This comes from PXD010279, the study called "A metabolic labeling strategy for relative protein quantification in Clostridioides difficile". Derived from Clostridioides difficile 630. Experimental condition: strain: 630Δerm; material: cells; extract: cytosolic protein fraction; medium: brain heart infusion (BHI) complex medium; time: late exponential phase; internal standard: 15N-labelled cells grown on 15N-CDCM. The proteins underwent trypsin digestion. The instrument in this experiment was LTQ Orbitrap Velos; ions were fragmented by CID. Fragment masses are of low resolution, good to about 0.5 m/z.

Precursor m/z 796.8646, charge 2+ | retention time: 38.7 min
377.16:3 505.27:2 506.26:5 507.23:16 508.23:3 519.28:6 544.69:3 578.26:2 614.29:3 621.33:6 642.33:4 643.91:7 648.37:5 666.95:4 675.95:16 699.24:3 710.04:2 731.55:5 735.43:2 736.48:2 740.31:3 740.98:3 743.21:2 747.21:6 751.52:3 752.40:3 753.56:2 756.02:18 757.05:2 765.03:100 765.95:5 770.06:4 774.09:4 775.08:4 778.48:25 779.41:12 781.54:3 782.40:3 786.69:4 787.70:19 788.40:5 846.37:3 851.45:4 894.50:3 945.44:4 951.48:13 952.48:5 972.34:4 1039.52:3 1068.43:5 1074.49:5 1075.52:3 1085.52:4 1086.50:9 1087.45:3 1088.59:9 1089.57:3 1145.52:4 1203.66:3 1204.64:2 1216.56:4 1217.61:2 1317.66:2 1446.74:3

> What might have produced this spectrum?
IEM[Oxidation]DHGFVEAATEK
ID confidence: 99%

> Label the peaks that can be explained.
y3 377.16
b4 505.27
y5 519.28
a5 614.29
b5 642.33
y6 648.37
y12++ 675.95
b6 699.24
y13++ 740.31
p-H2O++ 787.70
b7 846.37
y8 894.50
b8 945.44
y9 951.48
y9 13C 952.48
b9 1074.49
b9 13C 1075.52
y10 1088.59
y10 13C 1089.57
b10 1145.52
y11 1203.66
y11 13C 1204.64
b11 1216.56
b11 13C 1217.61
b12 1317.66
b13 1446.74

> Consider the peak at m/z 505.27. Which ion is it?
m/z 505.27 is b4: the first 4 residues (IEMD), charge 1+.

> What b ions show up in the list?
b4, b5, b6, b7, b8, b9, b10, b11, b12 and b13.

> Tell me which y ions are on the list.
y3, y5, y6, y8, y9, y10, y11, y12 and y13.

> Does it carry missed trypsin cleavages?
None present.